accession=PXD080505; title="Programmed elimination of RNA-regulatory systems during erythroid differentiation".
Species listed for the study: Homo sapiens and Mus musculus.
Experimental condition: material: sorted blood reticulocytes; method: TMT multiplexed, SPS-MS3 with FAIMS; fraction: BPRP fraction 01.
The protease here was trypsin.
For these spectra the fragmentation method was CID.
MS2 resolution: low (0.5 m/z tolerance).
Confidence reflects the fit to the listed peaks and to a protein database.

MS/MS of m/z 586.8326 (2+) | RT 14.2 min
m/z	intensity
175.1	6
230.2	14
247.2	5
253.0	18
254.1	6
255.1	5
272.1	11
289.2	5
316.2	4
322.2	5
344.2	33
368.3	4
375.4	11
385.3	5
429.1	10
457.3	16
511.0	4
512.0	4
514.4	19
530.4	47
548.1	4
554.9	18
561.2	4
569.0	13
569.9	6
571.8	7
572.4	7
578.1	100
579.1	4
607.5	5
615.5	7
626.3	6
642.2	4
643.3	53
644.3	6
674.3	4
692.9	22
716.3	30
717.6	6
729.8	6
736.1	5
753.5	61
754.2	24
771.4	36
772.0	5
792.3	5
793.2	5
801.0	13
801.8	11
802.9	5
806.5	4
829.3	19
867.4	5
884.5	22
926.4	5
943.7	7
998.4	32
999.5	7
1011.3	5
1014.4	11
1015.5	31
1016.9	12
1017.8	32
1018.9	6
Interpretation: (+229.16)-NIGEQLNR
Estimated confidence: very strong, 99%
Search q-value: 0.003
Ions assigned:
175.1  y1
289.2  y2
530.4  y4
716.3  y6
829.3  y7
344.2  b1
457.3  b2
514.4  b3
643.3  b4
771.4  b5
884.5  b6
998.4  b7
272.1  y2-NH3
626.3  b4-NH3
753.5  b5-H2O
867.4  b6-NH3
316.2  a1
429.1  a2
578.1  precursor-H2O²⁺
644.3  b4 M+1
999.5  b7 M+1